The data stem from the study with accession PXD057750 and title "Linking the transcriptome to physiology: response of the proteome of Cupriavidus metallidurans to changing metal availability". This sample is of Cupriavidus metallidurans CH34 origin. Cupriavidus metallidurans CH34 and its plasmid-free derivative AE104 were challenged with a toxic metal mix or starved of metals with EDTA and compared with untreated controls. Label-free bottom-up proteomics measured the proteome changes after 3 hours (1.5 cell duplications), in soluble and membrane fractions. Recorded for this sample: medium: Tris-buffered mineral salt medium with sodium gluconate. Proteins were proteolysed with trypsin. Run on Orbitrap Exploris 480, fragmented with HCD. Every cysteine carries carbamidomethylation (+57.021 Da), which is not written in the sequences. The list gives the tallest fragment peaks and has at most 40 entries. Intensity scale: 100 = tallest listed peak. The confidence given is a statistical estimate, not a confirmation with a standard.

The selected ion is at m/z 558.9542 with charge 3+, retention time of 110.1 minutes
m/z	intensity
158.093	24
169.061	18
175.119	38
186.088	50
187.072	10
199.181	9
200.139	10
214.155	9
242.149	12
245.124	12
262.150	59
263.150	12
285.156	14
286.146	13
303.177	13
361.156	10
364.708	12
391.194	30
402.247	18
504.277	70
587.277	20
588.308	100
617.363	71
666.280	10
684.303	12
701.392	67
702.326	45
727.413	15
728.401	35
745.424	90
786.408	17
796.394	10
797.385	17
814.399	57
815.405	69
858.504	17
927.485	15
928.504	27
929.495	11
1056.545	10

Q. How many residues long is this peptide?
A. 16 residues long.

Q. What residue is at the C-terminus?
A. It is arginine (R).

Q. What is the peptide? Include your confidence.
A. ANVSEVM[Oxidation]NIIGEVAGR, confident

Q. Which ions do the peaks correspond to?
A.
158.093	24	a2
169.061	18	b2-NH3
175.119	38	y1
186.088	50	b2
187.072	10	none
199.181	9	none
200.139	10	none
214.155	9	none
242.149	12	none
245.124	12	none
262.150	59	none
263.150	12	none
285.156	14	b3
286.146	13	y3-NH3
303.177	13	y3
361.156	10	int(VM[Oxidation]N)
364.708	12	none
391.194	30	none
402.247	18	y4
504.277	70	none
587.277	20	none
588.308	100	y6
617.363	71	none
666.280	10	none
684.303	12	none
701.392	67	y7
702.326	45	none
727.413	15	none
728.401	35	none
745.424	90	none
786.408	17	none
796.394	10	none
797.385	17	none
814.399	57	none
815.405	69	none
858.504	17	none
927.485	15	none
928.504	27	y9
929.495	11	none
1056.545	10	none
Likely interfering peptide: KGNTGENLLQLLESR/3 at m/z 557.97, with 262.150 y2, 391.194 y3, 504.277 y4, 587.277 b6, 617.363 y5, 745.424 y6, 814.399 b8, 858.504 y7, 927.485 b9